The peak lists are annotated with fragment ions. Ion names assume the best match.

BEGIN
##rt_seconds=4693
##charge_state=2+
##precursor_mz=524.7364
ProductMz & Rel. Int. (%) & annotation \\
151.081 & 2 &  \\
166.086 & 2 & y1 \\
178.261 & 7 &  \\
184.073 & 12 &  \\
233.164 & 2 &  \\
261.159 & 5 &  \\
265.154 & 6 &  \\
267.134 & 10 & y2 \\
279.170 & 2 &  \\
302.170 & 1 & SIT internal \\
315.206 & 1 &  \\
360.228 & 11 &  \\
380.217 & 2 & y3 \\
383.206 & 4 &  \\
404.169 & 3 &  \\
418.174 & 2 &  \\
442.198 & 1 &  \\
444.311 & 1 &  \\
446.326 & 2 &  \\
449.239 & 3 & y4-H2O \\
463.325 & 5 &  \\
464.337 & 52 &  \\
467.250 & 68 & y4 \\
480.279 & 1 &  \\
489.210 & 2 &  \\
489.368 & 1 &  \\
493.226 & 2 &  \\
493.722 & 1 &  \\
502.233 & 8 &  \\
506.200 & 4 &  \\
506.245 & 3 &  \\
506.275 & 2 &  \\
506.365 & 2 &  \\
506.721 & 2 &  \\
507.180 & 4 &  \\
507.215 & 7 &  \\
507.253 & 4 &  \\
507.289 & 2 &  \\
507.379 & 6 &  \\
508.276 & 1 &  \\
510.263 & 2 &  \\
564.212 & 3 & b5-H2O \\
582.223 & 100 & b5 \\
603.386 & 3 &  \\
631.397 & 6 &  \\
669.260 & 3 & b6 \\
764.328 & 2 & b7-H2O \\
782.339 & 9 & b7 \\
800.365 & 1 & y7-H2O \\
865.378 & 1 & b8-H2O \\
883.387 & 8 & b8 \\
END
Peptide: TEM[Oxidation]GFSITF [99%]
Modified residues: oxidation on M3 | Formula: C47H69N9O16S | Calculated monoisotopic mass: 1047.4583 Da | Intensity explained: 55% | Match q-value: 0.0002 | Neutral mass: 1047.458 Da | Stretches of unproven order: T1-F5

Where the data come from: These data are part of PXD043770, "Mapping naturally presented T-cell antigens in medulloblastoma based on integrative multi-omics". Taxon: Homo sapiens. The spectra come from peptides that were not subjected to protease digestion. Fragment spectra were generated by CID and measured on Orbitrap Fusion Lumos.